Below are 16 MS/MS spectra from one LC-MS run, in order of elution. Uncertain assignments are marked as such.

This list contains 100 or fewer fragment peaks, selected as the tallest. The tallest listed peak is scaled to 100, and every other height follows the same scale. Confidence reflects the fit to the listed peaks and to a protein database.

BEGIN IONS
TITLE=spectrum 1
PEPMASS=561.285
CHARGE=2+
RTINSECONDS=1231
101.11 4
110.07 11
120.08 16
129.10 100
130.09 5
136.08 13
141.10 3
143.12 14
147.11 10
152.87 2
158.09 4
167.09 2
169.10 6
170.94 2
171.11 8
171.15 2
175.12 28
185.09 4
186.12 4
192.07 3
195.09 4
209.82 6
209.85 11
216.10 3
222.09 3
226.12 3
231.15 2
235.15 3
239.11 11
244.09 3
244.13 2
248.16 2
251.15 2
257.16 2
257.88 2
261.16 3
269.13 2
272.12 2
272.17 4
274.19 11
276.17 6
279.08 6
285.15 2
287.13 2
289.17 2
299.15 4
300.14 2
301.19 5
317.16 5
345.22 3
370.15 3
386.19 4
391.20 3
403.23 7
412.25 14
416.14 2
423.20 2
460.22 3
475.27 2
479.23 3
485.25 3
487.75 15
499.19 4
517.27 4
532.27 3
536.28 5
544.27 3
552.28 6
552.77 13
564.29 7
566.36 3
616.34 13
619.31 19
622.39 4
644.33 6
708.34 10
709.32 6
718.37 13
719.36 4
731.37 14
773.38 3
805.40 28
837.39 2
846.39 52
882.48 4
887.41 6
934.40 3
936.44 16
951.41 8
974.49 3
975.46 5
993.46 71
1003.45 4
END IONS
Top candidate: KGMSVSEVER 0.99
Bond coverage: 8 of 9; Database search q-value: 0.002; Measured neutral mass: 1120.555 Da; Residues the ladder does not order: V8-E9
Interpreted peaks:
101.11,a1
158.09,y1-NH3
169.10,b2-NH3
175.12,y1
186.12,b2
287.13,y2-NH3
289.17,a3
299.15,b3-H2O
300.14,b3-NH3
317.16,b3
403.23,y3
485.25,b5-H2O
532.27,y4
552.28,precursor-H2O++
552.77,precursor-NH3++
619.31,y5
718.37,y6
805.40,y7
936.44,y8
975.46,y9-H2O
993.46,y9
Likely interfering peptide: THMEPLPPAK [z=2] - y1 147.11, b2 239.11, b3 370.15, y4 412.25, b4 499.19, y6 622.39, y8 882.48

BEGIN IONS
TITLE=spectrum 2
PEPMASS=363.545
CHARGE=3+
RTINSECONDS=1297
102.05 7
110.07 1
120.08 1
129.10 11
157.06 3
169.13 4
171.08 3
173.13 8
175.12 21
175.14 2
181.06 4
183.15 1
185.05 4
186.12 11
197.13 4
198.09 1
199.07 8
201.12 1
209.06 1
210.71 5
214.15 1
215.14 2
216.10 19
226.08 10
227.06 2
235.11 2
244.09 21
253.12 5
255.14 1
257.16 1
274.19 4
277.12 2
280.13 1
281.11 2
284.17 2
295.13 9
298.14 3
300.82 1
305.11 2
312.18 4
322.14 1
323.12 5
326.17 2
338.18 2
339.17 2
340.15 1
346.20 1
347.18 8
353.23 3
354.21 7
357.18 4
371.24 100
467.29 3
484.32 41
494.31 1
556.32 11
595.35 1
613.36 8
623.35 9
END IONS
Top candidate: none found
Measured neutral mass: 1087.613 Da

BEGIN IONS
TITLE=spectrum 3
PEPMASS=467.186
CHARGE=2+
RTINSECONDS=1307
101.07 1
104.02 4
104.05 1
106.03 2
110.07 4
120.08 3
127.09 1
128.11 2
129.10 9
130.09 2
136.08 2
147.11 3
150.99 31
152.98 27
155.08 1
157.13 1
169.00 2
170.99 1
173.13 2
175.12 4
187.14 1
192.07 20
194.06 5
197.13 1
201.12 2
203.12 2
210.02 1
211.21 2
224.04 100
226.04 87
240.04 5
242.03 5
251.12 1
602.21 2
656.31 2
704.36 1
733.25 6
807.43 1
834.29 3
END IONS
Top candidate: unknown
Measured neutral mass: 932.357 Da

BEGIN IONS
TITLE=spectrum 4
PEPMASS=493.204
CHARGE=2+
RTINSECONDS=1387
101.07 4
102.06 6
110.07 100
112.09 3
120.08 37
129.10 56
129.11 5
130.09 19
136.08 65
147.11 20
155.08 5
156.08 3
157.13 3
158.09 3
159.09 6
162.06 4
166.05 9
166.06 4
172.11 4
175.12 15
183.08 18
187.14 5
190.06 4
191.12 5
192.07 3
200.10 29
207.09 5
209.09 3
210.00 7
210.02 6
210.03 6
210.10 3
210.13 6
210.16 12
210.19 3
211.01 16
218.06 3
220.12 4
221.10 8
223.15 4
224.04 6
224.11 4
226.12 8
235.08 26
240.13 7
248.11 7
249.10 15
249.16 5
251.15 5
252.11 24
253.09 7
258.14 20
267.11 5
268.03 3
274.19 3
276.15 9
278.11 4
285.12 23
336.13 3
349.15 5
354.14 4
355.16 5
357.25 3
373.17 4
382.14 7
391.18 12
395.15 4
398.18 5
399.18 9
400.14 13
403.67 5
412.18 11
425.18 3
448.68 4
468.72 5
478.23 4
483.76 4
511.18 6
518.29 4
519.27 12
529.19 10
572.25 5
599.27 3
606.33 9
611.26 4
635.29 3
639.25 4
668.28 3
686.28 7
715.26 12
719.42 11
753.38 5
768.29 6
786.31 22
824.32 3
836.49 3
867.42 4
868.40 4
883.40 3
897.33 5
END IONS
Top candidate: AQAWEDHE 0.80
Measured neutral mass: 984.393 Da
Interpreted peaks:
101.07,imm Q
102.06,imm E
110.07,imm H
159.09,imm W
172.11,a2
183.08,b2-NH3
200.10,b2
267.11,y2-H2O
285.12,y2
382.14,y3-H2O
400.14,y3
448.68,y7-H2O++
511.18,y4-H2O
529.19,y4
715.26,y5
768.29,y6-H2O
786.31,y6
897.33,y7-NH3

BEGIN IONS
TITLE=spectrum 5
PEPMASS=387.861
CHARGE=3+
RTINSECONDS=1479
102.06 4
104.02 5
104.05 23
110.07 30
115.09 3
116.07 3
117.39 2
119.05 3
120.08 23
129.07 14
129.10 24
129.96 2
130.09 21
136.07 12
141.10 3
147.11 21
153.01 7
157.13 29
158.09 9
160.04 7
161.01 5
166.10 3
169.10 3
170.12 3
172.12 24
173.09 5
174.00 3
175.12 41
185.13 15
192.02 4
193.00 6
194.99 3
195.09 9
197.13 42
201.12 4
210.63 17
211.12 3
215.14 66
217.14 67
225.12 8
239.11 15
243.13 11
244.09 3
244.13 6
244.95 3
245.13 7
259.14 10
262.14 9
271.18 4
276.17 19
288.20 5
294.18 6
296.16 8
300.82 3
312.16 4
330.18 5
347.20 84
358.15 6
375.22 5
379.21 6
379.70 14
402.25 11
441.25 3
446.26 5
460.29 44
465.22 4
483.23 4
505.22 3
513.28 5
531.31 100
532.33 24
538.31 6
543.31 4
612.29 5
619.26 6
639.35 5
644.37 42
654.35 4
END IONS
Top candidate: YGHFNPALDK 0.90
Bond coverage: 7 of 9; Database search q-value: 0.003; Measured neutral mass: 1160.561 Da; Residues the ladder does not order: Y1-H3
Interpreted peaks:
110.07,imm H
120.08,imm F
129.10,y1-H2O
130.09,y1-NH3
136.07,imm Y
147.11,y1
244.13,y2-H2O
262.14,y2
358.15,b3
375.22,y3
446.26,y4
505.22,b4
543.31,y5
619.26,b5
639.35,y6-H2O

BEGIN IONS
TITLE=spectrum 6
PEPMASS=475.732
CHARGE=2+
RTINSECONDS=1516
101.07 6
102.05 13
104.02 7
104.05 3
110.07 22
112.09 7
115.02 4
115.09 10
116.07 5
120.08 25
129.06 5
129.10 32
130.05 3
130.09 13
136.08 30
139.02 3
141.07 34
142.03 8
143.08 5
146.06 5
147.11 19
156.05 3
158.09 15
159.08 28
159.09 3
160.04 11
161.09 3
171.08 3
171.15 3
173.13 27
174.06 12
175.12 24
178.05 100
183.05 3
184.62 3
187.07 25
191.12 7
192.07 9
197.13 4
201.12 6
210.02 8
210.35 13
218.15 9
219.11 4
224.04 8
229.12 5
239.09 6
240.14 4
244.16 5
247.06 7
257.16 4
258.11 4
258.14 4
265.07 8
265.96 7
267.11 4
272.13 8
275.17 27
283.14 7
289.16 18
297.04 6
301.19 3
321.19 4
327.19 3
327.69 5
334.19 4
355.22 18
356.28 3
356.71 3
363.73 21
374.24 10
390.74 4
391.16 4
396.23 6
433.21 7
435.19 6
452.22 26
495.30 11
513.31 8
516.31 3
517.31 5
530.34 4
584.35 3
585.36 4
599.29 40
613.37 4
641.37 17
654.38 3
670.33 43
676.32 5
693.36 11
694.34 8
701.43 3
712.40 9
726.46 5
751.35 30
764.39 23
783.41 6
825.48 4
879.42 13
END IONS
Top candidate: none found
Measured neutral mass: 949.449 Da
Some peaks fit a peptide that may have been co-isolated: RKVEQIAFYGGR [z=3] - y1 175.12, y3 289.16, y4 452.22, b4 513.31, y5 599.29, b5 641.37, y6 670.33

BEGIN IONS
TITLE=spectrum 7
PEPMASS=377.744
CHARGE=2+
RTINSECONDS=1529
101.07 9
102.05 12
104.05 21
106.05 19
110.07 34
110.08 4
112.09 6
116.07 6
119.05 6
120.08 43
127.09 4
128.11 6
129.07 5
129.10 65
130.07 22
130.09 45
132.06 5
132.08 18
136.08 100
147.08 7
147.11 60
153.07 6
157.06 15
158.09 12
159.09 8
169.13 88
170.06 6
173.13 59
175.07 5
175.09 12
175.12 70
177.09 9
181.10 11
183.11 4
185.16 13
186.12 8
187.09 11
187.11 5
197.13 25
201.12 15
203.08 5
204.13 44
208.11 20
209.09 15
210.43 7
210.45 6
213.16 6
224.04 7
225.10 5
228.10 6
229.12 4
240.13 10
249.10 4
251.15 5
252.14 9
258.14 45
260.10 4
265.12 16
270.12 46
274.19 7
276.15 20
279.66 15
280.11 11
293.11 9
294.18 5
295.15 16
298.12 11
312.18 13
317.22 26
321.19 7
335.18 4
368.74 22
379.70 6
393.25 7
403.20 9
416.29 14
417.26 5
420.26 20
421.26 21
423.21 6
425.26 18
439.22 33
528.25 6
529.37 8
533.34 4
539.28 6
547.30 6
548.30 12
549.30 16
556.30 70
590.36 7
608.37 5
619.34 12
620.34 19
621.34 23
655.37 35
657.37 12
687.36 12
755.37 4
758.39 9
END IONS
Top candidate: QPLVLGK 0.60; or QPIVLGK 0.30
The I/L forms fit the peaks equally well.
Measured neutral mass: 753.473 Da
Interpreted peaks, assuming the first:
101.07,a1
129.10,y1-H2O
130.09,y1-NH3
147.11,y1
186.12,y2-H2O
187.11,y2-NH3
204.13,y2
208.11,b2-H2O
209.09,b2-NH3
317.22,y3
321.19,b3-H2O
368.74,precursor-H2O++
416.29,y4
420.26,b4-H2O
529.37,y5
533.34,b5-H2O
590.36,b6-H2O
608.37,b6

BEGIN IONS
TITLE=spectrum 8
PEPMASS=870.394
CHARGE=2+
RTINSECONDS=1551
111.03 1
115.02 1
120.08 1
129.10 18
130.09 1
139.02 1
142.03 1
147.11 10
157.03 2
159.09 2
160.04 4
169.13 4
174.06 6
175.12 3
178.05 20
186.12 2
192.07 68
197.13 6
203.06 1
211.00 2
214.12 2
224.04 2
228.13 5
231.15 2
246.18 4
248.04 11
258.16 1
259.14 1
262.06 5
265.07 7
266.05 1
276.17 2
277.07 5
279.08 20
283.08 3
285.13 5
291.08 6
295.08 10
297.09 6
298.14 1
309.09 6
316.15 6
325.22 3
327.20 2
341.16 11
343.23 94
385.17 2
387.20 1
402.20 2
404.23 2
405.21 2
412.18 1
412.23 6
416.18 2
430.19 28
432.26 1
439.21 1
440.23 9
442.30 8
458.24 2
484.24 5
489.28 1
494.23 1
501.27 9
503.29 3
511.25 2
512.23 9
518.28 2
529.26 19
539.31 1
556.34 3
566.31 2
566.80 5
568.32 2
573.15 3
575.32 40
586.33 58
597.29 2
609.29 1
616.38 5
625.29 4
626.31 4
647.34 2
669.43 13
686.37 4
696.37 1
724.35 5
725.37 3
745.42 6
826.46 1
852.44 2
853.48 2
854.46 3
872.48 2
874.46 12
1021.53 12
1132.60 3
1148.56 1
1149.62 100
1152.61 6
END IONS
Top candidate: unidentified
Measured neutral mass: 1738.773 Da

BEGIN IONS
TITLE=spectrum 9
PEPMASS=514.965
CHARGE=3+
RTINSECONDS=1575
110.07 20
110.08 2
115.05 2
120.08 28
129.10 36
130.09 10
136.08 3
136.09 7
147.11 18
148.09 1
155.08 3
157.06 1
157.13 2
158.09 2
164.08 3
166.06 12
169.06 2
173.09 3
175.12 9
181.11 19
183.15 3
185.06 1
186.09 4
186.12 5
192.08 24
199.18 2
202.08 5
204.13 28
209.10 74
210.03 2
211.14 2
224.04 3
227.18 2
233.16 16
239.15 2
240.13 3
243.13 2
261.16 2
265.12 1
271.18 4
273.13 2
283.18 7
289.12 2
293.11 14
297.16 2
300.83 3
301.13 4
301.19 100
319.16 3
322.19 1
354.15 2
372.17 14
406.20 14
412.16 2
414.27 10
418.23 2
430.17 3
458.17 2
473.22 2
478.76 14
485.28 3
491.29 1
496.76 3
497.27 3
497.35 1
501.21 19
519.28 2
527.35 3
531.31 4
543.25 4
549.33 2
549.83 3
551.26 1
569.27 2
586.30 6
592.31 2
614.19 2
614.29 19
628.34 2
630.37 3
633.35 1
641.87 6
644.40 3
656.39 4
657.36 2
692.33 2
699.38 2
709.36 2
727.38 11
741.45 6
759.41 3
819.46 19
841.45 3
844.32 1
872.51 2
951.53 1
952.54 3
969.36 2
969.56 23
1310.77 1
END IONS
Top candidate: FIGQKPIEMRPVK 0.98
Bond coverage: 7 of 12; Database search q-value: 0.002; Measured neutral mass: 1541.873 Da; Residues the ladder does not order: F1-I2, G3-Q4, M9-V12
Interpreted peaks:
120.08,imm F
129.10,y1-H2O
130.09,y1-NH3
147.11,y1
233.16,a2
261.16,b2
485.28,y8++
549.33,y9++
549.83,y9++ isotope
592.31,b10-NH3++
630.37,y5
633.35,y11-NH3++
641.87,y11++
759.41,y6
872.51,y7
951.53,y8-H2O
952.54,y8-NH3
969.56,y8
Likely interfering peptide: AHYEILPGK [z=2] - y2 204.13, b2 209.10, y3 301.19, b3 372.17, y4 414.27, b4 501.21, y5 527.35, b5 614.29, y6 656.39, b6 727.38, y7 819.46

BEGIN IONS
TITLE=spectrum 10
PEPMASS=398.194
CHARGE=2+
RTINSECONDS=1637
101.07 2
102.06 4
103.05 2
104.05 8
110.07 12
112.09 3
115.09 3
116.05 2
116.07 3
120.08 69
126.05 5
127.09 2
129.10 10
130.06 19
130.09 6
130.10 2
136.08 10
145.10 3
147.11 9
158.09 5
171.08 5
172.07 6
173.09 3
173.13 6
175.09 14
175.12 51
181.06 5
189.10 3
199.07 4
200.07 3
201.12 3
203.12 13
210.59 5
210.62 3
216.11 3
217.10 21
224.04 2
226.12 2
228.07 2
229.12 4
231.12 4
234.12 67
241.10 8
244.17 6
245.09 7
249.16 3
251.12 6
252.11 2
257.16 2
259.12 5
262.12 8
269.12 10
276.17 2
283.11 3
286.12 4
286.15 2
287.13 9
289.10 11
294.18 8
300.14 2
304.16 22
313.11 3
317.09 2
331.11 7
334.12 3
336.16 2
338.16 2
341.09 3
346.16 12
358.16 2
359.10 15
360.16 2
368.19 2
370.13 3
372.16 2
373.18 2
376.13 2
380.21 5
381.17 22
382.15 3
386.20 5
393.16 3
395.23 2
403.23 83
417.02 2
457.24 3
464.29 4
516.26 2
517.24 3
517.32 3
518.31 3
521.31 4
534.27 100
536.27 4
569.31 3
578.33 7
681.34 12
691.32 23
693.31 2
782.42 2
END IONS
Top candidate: unknown
Measured neutral mass: 794.373 Da

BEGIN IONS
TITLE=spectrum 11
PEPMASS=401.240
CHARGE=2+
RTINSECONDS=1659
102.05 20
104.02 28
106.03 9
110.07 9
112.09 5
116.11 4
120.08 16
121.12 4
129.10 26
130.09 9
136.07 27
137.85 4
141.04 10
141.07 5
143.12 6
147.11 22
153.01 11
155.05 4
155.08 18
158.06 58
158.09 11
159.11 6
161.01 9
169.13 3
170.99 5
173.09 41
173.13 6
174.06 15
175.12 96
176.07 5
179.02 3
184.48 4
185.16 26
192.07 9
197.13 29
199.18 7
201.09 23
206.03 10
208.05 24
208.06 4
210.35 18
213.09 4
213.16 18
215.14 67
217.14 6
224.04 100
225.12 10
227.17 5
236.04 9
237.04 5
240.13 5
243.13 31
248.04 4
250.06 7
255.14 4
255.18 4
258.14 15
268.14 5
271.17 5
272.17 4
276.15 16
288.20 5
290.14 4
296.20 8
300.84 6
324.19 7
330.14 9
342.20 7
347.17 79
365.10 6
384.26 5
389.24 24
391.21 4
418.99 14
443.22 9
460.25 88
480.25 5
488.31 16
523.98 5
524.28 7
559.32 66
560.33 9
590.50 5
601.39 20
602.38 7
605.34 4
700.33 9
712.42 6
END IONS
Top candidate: AELVLEK 0.80
Measured neutral mass: 800.465 Da
Interpreted peaks:
102.05,imm E
129.10,y1-H2O
130.09,y1-NH3
147.11,y1
173.09,a2
201.09,b2
258.14,y2-H2O
276.15,y2
389.24,y3
488.31,y4
601.39,y5
712.42,y6-H2O

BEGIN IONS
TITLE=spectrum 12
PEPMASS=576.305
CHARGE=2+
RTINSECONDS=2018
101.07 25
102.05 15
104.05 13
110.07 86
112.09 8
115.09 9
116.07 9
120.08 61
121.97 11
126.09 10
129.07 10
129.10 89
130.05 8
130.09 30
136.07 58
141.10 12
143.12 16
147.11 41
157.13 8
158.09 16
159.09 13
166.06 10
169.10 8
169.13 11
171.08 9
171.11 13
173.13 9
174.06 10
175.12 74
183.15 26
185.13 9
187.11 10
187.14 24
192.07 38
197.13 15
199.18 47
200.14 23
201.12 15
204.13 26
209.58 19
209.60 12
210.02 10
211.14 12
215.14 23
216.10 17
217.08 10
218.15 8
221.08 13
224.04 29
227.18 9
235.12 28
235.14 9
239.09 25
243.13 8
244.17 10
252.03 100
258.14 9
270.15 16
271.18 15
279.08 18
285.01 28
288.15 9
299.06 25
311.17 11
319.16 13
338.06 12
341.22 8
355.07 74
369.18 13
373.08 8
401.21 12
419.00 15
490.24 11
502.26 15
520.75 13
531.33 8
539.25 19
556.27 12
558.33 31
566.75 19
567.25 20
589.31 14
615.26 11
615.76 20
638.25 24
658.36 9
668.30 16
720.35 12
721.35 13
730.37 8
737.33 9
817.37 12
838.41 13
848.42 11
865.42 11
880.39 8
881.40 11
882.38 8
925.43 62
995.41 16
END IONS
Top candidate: LLSGLEYNSR 0.70
Measured neutral mass: 1150.595 Da
Interpreted peaks:
102.05,imm E
112.09,imm R-NH3
136.07,imm Y
158.09,y1-NH3
175.12,y1
199.18,a2
227.18,b2
539.25,y4
668.30,y5
838.41,y7
925.43,y8

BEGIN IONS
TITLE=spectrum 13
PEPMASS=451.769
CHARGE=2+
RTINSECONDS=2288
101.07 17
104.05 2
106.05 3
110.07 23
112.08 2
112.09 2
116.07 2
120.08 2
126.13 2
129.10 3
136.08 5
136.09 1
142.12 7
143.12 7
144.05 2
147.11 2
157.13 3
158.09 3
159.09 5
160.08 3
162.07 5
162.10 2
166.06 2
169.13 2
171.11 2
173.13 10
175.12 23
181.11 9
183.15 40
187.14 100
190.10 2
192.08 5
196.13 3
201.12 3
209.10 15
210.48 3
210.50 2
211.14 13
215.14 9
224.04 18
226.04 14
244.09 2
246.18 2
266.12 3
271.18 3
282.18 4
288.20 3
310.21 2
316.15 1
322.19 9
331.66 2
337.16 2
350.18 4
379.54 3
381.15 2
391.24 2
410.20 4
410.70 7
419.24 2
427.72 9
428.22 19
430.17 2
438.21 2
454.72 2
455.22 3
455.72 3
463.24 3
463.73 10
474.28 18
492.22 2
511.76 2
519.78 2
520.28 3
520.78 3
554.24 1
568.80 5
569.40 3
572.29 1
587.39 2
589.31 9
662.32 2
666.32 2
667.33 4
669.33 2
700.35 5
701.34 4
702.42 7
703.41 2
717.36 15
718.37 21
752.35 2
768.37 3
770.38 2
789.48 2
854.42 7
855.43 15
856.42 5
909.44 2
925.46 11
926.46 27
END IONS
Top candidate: unknown
Measured neutral mass: 901.523 Da

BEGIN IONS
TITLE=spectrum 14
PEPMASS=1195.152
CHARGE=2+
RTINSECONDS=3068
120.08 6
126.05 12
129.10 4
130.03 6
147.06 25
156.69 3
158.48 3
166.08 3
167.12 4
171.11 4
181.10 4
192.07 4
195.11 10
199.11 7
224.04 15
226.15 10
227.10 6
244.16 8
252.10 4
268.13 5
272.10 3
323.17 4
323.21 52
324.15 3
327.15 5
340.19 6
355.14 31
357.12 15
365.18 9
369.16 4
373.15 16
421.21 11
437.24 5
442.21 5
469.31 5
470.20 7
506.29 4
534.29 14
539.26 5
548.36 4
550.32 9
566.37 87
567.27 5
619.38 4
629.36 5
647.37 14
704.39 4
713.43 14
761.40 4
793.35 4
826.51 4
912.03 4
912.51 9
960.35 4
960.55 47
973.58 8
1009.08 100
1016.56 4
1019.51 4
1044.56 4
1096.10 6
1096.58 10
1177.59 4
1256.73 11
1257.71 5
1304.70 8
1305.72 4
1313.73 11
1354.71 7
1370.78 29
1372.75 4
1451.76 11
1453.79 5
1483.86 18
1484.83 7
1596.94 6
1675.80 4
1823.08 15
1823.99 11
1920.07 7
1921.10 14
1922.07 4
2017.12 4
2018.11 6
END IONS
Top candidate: unassigned
Measured neutral mass: 2388.289 Da

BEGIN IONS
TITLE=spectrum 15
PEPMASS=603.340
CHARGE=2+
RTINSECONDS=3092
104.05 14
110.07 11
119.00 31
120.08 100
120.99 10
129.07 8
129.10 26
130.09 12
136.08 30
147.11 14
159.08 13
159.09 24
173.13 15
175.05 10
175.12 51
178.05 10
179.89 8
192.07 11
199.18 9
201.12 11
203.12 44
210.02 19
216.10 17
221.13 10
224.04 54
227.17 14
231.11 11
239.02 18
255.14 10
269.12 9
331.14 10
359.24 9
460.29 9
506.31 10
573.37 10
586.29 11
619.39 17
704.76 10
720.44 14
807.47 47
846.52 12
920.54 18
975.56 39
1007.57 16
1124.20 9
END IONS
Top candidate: MVENILFLAR 0.90
Bond coverage: 6 of 9; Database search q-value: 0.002; Measured neutral mass: 1204.665 Da; Residues the ladder does not order: M1-V2, N4-I5, L8-A9
Interpreted peaks:
104.05,imm M
120.08,imm F
175.12,y1
203.12,a2
231.11,b2
359.24,y3
506.31,y4
619.39,y5
846.52,y7
975.56,y8

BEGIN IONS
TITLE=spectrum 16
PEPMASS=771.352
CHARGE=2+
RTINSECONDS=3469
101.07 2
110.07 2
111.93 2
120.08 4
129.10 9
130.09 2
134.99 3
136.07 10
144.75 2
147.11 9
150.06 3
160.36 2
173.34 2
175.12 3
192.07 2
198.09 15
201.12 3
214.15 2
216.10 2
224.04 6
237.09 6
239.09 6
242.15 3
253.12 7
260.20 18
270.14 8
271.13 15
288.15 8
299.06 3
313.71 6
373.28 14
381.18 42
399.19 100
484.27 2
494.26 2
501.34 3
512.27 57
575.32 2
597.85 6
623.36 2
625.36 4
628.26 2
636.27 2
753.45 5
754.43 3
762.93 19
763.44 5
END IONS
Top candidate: no peptide assigned
Measured neutral mass: 1540.689 Da

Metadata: Protease: trypsin. The spectra were recorded on Q Exactive HF.